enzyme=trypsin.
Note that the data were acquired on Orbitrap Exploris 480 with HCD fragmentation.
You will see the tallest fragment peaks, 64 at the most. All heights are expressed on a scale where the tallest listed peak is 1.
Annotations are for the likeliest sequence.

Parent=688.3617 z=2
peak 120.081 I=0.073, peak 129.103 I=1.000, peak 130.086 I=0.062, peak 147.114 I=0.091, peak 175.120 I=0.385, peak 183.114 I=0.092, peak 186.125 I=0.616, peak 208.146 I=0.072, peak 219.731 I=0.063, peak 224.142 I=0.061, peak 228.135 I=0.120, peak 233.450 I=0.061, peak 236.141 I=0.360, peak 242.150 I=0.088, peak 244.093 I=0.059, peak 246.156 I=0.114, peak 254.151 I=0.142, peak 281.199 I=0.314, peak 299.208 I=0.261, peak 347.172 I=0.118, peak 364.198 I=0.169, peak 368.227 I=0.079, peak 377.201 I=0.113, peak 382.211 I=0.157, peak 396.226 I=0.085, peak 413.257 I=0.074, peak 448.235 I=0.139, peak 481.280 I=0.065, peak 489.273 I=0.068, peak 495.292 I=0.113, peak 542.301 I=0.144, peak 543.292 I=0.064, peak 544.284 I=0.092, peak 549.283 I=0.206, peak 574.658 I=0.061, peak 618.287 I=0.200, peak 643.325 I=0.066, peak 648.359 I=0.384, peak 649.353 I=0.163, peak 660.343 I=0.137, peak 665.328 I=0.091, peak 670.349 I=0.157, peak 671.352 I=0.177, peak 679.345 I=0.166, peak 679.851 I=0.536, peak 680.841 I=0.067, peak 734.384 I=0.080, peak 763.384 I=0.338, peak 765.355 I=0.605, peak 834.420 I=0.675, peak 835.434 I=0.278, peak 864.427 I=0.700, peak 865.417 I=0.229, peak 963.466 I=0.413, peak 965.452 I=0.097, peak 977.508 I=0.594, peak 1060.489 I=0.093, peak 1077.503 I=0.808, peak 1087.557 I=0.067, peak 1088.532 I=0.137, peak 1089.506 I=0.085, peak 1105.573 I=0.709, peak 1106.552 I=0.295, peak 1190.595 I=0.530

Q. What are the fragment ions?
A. 175.120 (y1), 377.201 (y3), 448.235 (y4), 549.283 (y5), 648.359 (y6), 763.384 (y7), 834.420 (y8), 963.466 (y9), 1077.503 (y10), 1190.595 (y11), 186.125 (b2), 299.208 (b3), 413.257 (b4), 542.301 (b5), 1060.489 (y10-NH3), 281.199 (b3-H2O), 396.226 (b4-NH3), 679.345 (p-H2O²⁺), 679.851 (p-NH3²⁺), 228.135 (int. LN), 244.093 (int. NE)

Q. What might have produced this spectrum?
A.
- GKLNEADVTAAMR, 99%